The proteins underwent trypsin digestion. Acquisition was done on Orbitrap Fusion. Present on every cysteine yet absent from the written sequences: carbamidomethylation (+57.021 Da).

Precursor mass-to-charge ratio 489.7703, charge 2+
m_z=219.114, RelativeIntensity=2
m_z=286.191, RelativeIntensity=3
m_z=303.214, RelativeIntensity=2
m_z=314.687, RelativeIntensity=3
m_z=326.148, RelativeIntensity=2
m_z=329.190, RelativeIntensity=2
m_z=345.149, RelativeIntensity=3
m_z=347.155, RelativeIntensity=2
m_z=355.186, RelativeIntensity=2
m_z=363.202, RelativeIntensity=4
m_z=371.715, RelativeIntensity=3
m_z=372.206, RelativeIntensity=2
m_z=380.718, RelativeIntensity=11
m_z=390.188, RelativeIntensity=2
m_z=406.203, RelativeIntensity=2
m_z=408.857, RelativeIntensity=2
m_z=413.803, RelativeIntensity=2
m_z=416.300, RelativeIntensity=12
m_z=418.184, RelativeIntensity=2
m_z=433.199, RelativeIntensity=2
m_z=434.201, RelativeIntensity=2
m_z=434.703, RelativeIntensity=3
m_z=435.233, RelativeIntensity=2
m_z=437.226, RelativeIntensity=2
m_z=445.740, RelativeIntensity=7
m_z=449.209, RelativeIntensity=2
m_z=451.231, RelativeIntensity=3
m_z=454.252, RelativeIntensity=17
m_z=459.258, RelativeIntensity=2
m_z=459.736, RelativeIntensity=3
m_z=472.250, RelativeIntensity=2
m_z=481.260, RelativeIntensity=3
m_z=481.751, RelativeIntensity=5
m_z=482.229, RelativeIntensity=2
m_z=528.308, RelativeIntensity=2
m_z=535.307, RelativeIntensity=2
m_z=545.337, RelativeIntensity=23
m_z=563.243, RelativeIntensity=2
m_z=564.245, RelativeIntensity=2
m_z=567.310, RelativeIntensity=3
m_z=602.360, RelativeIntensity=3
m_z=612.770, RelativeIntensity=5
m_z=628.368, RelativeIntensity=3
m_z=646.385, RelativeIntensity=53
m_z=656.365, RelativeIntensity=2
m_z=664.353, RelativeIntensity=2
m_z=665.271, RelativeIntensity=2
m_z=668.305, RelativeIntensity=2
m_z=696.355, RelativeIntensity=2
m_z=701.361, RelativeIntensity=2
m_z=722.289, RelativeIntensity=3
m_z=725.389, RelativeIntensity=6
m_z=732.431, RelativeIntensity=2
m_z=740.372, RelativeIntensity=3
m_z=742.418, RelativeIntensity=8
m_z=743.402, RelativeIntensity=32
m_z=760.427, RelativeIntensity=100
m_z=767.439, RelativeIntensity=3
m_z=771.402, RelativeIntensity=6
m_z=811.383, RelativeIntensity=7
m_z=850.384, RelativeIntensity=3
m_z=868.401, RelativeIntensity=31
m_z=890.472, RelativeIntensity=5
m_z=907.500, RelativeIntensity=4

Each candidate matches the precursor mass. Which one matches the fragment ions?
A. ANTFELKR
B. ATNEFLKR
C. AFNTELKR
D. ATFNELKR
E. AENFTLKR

(C)
b and y ions matched: 7 for A, 5 for B, 11 for C, 7 for D and 5 for E.

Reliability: very strong
Explained peaks: y2 +KR = 303.214 | y3 +L = 416.300 | y4 +E = 545.337 | y5 +T = 646.385 | y6 +N = 760.427 | y6^2+ = 380.718 | y7 +F = 907.500 | y7^2+ = 454.252 | b2 +AF = 219.114 | b4 +NT = 434.201 | b5 +E = 563.243 | y2-NH3 = 286.191 | y4-NH3 = 528.308 | y5-H2O = 628.368 | y5-H2O^2+ = 314.687 | y6-H2O = 742.418 | y6-NH3 = 743.402 | y6-H2O^2+ = 371.715 | y6-NH3^2+ = 372.206 | y7-NH3 = 890.472 | y7-NH3^2+ = 445.740 | prec-NH3^2+ = 481.260